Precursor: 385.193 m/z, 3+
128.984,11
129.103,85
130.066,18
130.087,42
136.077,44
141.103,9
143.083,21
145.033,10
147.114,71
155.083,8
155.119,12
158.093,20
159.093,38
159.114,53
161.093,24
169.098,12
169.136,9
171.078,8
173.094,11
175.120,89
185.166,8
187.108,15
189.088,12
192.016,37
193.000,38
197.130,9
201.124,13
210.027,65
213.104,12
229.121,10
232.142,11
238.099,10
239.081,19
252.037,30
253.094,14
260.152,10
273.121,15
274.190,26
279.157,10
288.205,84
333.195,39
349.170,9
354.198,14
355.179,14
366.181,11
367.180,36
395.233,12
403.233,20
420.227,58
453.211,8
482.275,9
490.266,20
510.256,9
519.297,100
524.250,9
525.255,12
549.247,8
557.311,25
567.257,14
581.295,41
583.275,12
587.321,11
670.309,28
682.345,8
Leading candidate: LDHSNPSDLR, very high
Mods: none | Elemental formula: C47H76N16O18 | Calculated mass: 1152.5523 Da | Bond coverage: 8 of 9 | Organism: Bombyx mori | Neutral mass: 1152.557 Da
Interpreted peaks: y1+ at 175.120 | y2+ at 288.205 | y3+ at 403.233 | y4+ at 490.266 | y5+ at 587.321 | b2+ at 229.121 | b3+ at 366.181 | b4+ at 453.211 | b5+ at 567.257 | y1-NH3+ at 158.093 | b5-H2O+ at 549.247 | a2+ at 201.124

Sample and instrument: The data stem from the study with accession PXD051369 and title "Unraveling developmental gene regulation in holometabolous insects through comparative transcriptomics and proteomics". The sample comes from Bombyx mori. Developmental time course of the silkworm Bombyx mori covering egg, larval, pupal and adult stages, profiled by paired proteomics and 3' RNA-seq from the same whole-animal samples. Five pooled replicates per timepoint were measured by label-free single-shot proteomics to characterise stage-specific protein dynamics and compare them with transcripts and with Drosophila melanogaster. Recorded for this sample: material: whole animal; time: egg, freshly laid (white); stage: egg. The enzyme used for digestion was trypsin. These are HCD spectra acquired on Orbitrap Exploris 480.